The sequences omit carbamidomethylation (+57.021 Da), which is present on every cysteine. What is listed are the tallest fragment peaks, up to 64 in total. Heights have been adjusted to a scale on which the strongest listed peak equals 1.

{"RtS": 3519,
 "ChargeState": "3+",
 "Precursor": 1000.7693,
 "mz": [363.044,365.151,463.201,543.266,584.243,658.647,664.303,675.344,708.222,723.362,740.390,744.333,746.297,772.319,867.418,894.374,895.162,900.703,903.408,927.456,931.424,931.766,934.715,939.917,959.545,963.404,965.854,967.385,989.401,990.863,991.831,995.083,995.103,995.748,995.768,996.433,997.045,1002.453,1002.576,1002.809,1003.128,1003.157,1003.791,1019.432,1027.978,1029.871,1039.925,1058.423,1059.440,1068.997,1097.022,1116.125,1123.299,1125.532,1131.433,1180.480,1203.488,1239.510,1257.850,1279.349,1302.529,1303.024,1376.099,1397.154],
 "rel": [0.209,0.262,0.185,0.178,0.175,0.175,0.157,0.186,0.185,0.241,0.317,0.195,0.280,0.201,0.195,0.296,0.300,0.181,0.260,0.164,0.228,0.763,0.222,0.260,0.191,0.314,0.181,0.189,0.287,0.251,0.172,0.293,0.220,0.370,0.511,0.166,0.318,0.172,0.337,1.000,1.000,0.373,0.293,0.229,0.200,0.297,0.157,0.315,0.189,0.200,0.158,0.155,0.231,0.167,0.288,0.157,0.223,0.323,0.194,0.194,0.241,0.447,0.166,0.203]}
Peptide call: LANVENVFHPVECSYCHSESMMGFR
Certainty: 0.60
Lower-ranked matches: GMDSCFQPTPHTQHWPRGRLVECM(ox)G (prob. 0.05)
More than one peptide fits the precursor and some of the fragments.
Identified fragments (first sequence):
b22-NH3²⁺ 1303.024
b7 740.390
precursor-NH3³⁺ 995.083
y12²⁺ 746.297
b7-NH3 723.362
b22-H2O²⁺ 1302.529
b12²⁺ 675.344
y19²⁺ 1180.480

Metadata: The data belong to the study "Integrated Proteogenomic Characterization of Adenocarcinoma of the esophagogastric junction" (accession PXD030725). Taxonomy: Homo sapiens. The sample: material: esophagogastric junction tissue. Protease for the digest: trypsin. Tandem mass spectra were obtained on autoflex.